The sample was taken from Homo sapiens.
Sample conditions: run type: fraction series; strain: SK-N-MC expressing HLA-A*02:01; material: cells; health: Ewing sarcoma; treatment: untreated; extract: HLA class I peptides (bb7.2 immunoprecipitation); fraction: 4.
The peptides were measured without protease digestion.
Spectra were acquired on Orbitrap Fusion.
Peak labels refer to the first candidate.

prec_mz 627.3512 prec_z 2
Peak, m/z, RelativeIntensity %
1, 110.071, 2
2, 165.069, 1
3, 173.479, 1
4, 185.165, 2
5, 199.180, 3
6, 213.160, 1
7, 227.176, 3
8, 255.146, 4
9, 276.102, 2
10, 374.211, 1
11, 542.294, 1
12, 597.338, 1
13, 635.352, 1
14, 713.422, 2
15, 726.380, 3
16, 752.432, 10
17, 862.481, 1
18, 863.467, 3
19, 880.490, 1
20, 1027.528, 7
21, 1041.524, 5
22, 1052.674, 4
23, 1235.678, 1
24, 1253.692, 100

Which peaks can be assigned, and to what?
110.071: immonium H; 199.180: a2; 227.176: b2; 255.146: y2; 374.211: b3; 542.294: y5; 635.352: int(PLSSIH); 752.432: y7; 862.481: y8-H2O; 863.467: y8-NH3; 880.490: y8; 1027.528: y9; 1253.692: precursor

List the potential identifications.
LLM(+15.99)QPLSSIHV
Estimated probability: 99%

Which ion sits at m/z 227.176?
At m/z 227.176: b2, corresponding to the first 2 residues (LL), charge 1+.

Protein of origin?
Telomere-associated protein RIF1 (RIF1, Q5UIP0), residues 319 to 329.

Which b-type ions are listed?
b2 and b3.

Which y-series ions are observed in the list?
y2, y5, y7, y8 and y9.